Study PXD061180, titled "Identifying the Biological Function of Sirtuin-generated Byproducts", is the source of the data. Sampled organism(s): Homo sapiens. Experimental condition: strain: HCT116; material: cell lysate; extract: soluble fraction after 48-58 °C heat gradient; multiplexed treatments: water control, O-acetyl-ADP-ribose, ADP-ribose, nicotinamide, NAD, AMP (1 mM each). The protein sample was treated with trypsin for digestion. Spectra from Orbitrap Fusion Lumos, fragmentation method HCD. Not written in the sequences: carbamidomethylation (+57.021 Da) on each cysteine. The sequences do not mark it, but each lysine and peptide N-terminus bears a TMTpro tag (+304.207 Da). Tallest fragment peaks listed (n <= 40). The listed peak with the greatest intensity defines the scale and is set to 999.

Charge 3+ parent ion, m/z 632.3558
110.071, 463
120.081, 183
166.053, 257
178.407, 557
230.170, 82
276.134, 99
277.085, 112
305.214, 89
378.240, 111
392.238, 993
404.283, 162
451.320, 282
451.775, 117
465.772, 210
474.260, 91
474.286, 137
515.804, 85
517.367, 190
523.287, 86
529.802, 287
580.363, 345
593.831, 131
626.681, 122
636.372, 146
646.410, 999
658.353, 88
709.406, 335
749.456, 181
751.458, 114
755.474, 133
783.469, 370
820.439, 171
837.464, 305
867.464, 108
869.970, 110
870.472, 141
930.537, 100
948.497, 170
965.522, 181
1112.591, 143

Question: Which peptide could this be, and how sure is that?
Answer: VLEHFQQEEK
Probability correct: 99%

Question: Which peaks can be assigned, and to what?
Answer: imm. H at 110.07, imm. F at 120.08, int FQ at 276.13, cleaved tag at 305.21, b4²⁺ at 392.24, b1 at 404.28, y1 at 451.32, b5²⁺ at 465.77, y5-H2O²⁺ at 474.26, b2 at 517.37, b6²⁺ at 529.80, y2 at 580.36, b7²⁺ at 593.83, precursor-NH3³⁺ at 626.68, b3 at 646.41, b8²⁺ at 658.35, y3 at 709.41, a4 at 755.47, b4 at 783.47, y4-NH3 at 820.44, y4 at 837.46, b5 at 930.54, y5-NH3 at 948.50, y5 at 965.52, y6 at 1112.59

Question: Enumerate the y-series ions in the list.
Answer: y1, y2, y3, y4, y5 and y6.

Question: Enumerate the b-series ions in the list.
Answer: b1, b2, b3, b4, b5, b6, b7 and b8.

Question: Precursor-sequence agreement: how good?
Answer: Calculated m/z: 632.3555; error: +0.5 ppm.